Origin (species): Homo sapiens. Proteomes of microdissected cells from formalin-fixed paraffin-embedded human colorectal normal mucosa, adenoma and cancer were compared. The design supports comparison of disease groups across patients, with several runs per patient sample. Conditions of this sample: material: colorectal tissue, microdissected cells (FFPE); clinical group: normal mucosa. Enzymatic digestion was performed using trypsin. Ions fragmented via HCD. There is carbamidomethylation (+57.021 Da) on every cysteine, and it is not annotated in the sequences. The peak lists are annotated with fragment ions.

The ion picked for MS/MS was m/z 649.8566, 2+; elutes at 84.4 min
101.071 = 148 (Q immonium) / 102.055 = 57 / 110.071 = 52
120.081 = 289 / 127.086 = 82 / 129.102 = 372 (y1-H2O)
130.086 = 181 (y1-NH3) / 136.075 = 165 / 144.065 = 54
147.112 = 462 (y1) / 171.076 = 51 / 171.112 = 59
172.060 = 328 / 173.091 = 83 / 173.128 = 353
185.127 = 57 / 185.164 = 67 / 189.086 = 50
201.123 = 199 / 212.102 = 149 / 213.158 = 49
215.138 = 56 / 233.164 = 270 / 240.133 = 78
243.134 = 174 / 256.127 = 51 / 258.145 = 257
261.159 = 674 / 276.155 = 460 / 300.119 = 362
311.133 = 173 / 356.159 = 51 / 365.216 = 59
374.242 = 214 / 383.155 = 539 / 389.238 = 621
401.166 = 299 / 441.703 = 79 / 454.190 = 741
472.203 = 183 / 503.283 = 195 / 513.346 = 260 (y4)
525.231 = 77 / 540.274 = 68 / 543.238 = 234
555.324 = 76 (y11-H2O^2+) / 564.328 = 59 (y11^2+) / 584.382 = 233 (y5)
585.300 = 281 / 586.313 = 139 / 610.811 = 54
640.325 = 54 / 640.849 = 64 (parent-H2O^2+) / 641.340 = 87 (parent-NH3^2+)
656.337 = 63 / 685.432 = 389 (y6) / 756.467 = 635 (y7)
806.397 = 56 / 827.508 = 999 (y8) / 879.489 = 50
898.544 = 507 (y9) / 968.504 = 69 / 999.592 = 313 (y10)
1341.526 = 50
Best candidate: (carb)-GAQTAAATAPRIK (good)
Bond coverage: 9 of 12
Measured neutral mass: 1297.699 Da
Stretches of unproven order: G1-A2, P10-I12